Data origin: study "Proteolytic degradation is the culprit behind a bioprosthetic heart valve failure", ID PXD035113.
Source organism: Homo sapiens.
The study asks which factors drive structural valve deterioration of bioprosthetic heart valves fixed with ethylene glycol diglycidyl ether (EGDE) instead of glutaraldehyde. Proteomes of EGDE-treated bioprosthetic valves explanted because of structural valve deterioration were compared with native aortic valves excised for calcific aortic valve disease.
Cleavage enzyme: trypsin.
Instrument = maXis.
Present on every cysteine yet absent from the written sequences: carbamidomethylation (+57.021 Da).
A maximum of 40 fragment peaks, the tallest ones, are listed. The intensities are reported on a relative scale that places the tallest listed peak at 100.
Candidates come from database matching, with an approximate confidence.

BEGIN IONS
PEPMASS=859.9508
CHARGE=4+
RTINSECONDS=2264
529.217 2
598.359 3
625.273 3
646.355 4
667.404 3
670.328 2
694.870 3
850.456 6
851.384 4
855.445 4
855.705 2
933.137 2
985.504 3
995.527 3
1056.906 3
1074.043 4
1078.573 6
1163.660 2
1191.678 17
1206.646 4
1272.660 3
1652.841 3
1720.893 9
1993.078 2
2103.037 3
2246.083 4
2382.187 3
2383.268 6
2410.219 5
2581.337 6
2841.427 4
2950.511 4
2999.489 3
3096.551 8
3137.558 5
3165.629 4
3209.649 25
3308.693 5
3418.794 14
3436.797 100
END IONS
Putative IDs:
- KVADALTNAVAHVDDMPNALSALSDLHAHK[+43.0058]LR	very weak
Measured neutral mass: 3435.774 Da
Matched peaks:
m/z 3436.797: parent
m/z 3209.649: y30
m/z 3308.693: y31
m/z 2841.427: b28
m/z 855.445: parent-H2O++++
m/z 1074.043: y19++
m/z 598.359: b6
m/z 667.404: y5
m/z 694.870: b14-NH3++
m/z 855.705: parent-NH3++++